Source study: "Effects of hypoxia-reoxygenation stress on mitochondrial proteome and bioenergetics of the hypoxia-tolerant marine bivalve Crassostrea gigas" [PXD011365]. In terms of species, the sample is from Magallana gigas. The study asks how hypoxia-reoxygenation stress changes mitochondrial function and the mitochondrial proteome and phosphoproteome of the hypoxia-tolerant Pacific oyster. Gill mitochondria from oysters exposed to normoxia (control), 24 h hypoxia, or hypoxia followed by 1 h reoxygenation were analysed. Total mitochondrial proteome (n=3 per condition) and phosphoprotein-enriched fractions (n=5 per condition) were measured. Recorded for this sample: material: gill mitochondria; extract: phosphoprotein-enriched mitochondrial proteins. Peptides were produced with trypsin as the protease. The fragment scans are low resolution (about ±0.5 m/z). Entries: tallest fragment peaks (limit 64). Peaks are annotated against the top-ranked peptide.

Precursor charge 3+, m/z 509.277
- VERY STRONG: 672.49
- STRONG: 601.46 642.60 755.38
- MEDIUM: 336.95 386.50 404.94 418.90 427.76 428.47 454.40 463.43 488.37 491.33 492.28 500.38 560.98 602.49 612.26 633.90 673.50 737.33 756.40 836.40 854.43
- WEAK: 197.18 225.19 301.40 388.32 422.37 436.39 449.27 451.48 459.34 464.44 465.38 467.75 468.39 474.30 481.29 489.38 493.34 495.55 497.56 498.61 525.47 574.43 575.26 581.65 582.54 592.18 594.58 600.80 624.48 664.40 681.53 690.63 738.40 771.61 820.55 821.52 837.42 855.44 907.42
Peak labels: y4 (488.37), y5 (601.46), y6 (672.49), y6 2+ (336.95), y7 (771.61), y7 2+ (386.50), y8 2+ (467.75), y9 2+ (525.47), y10 2+ (560.98), y11 2+ (642.60), b6 (755.38), b7 (854.43), b7 2+ (427.76), b8 2+ (463.43), b2-H2O (225.19), b3-H2O (388.32), b6-H2O (737.33), b7-H2O (836.40), b7-H2O 2+ (418.90), b8-H2O 2+ (454.40), a4 (449.27), y4 iso1 (489.38), y5 iso1 (602.49), y6 iso1 (673.50), b6-H2O iso1 (738.40), b6 iso1 (756.40), b7-H2O iso1 (837.42), b7 iso1 (855.44)
Shortlist: {"ELYADYVALDLLK": "confident"}
Elemental formula: C72H112N14O22
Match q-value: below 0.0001
Order taken from the database: E1-L2, D10-K13